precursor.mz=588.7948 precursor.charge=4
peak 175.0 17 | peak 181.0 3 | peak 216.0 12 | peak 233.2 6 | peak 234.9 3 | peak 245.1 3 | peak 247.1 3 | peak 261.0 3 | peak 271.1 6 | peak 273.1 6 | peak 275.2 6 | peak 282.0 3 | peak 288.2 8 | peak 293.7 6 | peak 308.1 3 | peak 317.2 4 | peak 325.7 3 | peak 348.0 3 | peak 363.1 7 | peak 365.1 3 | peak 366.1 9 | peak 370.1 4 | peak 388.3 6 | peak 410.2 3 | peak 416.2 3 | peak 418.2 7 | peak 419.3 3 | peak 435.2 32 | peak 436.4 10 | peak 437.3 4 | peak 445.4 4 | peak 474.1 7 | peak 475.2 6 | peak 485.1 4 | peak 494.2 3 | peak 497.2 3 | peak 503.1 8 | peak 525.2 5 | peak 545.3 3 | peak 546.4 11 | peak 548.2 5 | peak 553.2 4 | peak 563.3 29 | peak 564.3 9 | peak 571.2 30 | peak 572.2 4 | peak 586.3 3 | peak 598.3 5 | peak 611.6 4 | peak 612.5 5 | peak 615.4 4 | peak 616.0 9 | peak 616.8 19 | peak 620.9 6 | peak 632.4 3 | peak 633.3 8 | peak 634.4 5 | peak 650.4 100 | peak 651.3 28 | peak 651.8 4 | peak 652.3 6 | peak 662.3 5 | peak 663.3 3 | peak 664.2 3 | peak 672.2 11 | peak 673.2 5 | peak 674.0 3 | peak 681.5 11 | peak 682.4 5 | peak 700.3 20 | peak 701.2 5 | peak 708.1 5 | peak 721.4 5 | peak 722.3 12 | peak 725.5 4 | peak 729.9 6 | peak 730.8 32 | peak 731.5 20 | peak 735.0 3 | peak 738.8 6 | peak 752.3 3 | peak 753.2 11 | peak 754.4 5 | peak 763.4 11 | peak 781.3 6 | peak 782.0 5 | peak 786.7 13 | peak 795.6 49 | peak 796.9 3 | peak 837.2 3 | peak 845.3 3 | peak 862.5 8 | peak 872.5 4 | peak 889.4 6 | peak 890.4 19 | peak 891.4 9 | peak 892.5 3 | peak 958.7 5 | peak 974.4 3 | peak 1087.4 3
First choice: IN(deam)HHLHHPPSSSDEISQFLR [probable, 90%]
PTMs: deamidation on N2
Molecular formula: C103H154N32O32
Bond coverage: 11 of 19
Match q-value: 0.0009
Residues whose order the peaks leave open: I1-H3, L5-H6, P8-D13
Interpreted peaks:
175.0	y1
288.2	y2
435.2	y3
563.3	y4
650.4	y5
763.4	y6
366.1	b3
503.1	b4
753.2	b6
890.4	b7
730.8	b13^2+
795.6	b14^2+
271.1	y2-NH3
545.3	y4-H2O
633.3	y5-NH3
598.3	b5-H2O
722.3	b13-NH3^2+ or b13-H2O^2+
436.4	y3 isotope
564.3	y4 isotope
651.3	y5 isotope
754.4	b6 isotope
891.4	b7 isotope

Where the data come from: The sample material stems from Arabidopsis thaliana. The study asks how the O-glycosyltransferases SECRET AGENT (O-GlcNAc) and SPINDLY (O-fucose) modify the transcription factor SPATULA during Arabidopsis style development. SPT–sYFP was immunoprecipitated from young inflorescences of a complementation line and of sec-5 and spy-3 mutant backgrounds, gel-separated, and the SPT band analysed for glycosylated N-terminal peptides; in vitro glycosylation assays were also analysed. Sample conditions: material: inflorescence. Protease for the digest: trypsin. Spectra were acquired by HCD fragmentation; the instrument was Orbitrap Fusion. Fragment m/z values are accurate only to about 0.5.